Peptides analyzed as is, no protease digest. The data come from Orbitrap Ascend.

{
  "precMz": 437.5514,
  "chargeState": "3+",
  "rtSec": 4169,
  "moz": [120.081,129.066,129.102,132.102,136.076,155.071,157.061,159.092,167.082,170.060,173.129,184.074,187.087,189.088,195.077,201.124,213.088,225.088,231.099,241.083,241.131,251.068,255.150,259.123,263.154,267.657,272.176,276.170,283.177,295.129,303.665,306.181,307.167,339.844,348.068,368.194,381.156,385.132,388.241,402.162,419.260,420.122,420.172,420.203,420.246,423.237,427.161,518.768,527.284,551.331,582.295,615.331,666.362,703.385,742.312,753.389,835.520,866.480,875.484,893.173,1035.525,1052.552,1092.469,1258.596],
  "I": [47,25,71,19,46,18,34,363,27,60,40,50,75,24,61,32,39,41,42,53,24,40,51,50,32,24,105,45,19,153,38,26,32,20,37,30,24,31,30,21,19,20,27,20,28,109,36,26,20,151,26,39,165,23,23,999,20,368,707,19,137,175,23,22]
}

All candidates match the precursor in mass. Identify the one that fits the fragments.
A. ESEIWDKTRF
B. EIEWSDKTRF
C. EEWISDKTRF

Answer: C, EEWISDKTRF.

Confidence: firm, 99%
Peaks accounted for: y3 = 423.237, y4 = 551.331, y4++ = 276.170, y5 = 666.362, y6 = 753.389, y7 = 866.480, y8 = 1052.552, y4-NH3++ = 267.657, y6-H2O++ = 368.194, y8-NH3 = 1035.525, y9-H2O++ = 582.295, b2-H2O = 241.083, b3-H2O = 427.161, b6-H2O = 742.312, a2 = 231.099, int IS-CO = 173.129, int IS = 201.124, imm(F) = 120.081, imm(W) = 159.092